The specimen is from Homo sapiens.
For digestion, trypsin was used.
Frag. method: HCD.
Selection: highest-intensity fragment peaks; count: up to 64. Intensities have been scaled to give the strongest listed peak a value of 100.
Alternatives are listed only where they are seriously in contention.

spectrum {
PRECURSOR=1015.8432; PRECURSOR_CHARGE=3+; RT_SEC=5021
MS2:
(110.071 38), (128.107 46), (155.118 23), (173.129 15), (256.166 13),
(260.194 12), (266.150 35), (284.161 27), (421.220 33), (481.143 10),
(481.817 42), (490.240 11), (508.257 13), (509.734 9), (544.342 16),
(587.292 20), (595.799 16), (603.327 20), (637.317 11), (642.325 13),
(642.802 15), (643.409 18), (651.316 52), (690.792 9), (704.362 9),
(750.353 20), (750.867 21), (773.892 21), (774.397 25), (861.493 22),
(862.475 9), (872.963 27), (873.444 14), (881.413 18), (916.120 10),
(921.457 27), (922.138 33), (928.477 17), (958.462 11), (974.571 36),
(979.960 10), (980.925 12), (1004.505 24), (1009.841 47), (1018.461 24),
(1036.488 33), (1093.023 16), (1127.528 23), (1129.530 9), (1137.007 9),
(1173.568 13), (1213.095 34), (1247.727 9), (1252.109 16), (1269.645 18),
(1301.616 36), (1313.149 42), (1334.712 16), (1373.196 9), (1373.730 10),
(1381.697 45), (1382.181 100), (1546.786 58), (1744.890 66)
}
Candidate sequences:
* [+42.0106]-IQHSITAQDHQPTPDSC[+57.0215]IISMVVGQLK (prob. 99%)
Elemental formula: C130H213N37O43S2; Calculated monoisotopic mass: 3044.5059 Da; Observed mass: 3044.508 Da; Stretches of unproven order: I1-Q2, T6-D9, P12-T13, P14-D15, S16-I18, S20-M21, V23-Q25, L26-K27
Peak assignments: imm H at 110.071, a1 at 128.107, a2 at 256.166, y2 at 260.194, b2-H2O at 266.150, b2 at 284.161, b3 at 421.220, b4-H2O at 490.240, b4 at 508.257, y5 at 544.342, b10++ at 587.292, b5-H2O at 603.327, b11-NH3++ at 642.802, y6 at 643.409, b11++ at 651.316, b6-H2O at 704.362, b13++ at 750.353, y14++ at 773.892, y14++ isotope at 774.397, y8 at 861.493, y16++ at 872.963, y25+++ at 921.457, y17-NH3++ at 928.477, y9 at 974.571, precursor-H2O+++ at 1009.841, b9 at 1036.488, b19++ at 1093.023, b20-H2O++ at 1127.528, b10 at 1173.568, y22++ at 1213.095, y23++ at 1269.645, b11 at 1301.616, y24++ at 1313.149, y12 at 1334.712, y25-NH3++ at 1373.196, y25++ at 1381.697, y14 at 1546.786, y16 at 1744.890